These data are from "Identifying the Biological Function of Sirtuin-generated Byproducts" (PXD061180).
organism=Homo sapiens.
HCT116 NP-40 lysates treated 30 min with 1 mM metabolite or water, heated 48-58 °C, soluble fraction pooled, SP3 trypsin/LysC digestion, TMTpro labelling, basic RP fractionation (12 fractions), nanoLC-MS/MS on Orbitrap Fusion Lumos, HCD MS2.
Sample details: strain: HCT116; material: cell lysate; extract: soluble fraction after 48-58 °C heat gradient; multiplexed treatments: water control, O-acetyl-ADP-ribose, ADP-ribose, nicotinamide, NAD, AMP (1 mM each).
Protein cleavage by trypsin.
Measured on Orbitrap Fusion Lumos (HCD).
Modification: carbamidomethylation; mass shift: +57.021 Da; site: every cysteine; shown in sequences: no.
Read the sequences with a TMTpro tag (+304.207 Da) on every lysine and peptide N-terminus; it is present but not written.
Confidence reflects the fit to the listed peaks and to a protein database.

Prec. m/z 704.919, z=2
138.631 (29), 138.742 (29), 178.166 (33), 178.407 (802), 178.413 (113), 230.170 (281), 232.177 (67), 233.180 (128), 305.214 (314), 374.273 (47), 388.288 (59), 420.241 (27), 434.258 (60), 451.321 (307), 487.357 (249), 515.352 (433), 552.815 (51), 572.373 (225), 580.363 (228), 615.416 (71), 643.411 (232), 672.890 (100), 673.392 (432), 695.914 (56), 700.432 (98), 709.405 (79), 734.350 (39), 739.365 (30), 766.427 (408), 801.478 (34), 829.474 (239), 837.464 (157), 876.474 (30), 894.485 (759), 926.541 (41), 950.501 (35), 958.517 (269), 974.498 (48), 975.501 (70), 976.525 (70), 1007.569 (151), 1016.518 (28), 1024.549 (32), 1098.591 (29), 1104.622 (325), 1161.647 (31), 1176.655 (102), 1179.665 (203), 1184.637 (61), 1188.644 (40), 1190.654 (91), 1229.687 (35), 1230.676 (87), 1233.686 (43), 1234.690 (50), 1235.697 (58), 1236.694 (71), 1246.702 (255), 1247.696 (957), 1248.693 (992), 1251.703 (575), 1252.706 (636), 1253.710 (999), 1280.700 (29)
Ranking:
1. PIGAGEEK (99%)
Matched intensity: 35%; Cleavages seen: 7 of 7; Precursor neutral mass: 1407.823 Da; Order not fixed by the main ion series: none
Peak identities: {"894.49": "y6", "515.35": "b2", "766.43": "y4", "305.21": "tag ion", "451.32": "y1", "958.52": "b7", "487.36": "a2", "829.47": "b6", "643.41": "b4", "580.36": "y2", "572.37": "b3", "837.46": "y5", "1007.57": "y7", "700.43": "b5", "709.41": "y3", "615.42": "a4", "695.91": "precursor-18^2", "374.27": "a1", "801.48": "a6", "876.47": "y6-18"}